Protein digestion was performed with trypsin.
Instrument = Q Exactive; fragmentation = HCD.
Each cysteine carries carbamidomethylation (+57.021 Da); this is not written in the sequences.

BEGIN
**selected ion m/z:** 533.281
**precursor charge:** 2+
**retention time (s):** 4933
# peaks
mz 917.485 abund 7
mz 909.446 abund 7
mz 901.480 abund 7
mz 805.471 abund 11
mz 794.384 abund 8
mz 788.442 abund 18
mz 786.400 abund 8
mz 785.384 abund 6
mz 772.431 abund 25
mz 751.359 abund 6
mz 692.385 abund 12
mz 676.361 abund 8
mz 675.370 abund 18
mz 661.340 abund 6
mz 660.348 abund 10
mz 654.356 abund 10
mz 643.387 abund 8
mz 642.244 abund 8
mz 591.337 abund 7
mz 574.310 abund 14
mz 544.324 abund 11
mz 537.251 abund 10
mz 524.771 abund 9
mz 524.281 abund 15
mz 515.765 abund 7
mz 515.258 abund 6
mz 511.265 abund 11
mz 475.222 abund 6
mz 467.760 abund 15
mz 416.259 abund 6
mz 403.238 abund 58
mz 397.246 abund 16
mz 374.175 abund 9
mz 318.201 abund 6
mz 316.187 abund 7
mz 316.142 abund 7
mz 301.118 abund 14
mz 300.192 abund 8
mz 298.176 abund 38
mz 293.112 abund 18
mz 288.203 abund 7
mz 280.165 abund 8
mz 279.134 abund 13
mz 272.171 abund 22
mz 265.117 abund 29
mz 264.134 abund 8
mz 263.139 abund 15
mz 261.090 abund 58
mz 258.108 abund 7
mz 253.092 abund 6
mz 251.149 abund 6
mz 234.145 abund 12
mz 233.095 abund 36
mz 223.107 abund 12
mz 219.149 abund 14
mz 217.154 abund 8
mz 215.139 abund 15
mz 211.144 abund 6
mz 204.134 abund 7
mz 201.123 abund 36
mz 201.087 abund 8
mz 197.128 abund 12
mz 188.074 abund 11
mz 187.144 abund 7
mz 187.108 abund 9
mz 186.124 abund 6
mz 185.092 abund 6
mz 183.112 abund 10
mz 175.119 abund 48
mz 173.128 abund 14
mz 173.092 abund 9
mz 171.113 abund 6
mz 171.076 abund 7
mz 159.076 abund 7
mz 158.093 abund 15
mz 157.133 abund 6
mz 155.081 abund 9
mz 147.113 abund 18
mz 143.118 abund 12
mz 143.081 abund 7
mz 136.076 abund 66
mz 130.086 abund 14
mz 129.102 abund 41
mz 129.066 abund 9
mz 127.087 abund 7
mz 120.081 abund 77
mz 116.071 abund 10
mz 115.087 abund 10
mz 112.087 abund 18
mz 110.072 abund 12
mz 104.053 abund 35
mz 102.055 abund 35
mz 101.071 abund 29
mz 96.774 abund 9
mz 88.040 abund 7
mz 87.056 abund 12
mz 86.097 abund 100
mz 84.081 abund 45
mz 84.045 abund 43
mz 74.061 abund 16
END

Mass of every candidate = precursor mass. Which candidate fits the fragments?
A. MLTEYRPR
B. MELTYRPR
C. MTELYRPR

(B)

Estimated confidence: high
Peak identities:
y1	175.119
y2	272.171
y4	591.337
y5	692.385
y6	805.471
y6^2	403.238
y7^2	467.760
b2	261.090
b3	374.175
b4	475.222
b6	794.384
y1-NH3	158.093
y4-NH3	574.310
y6-NH3	788.442
y7-NH3	917.485
a2	233.095
precursor-NH3^2	524.771
T immonium	74.061
E-H2O immonium	84.045
L/I immonium	86.097
E immonium	102.055
M immonium	104.053
R-NH3 immonium	112.087
Y immonium	136.076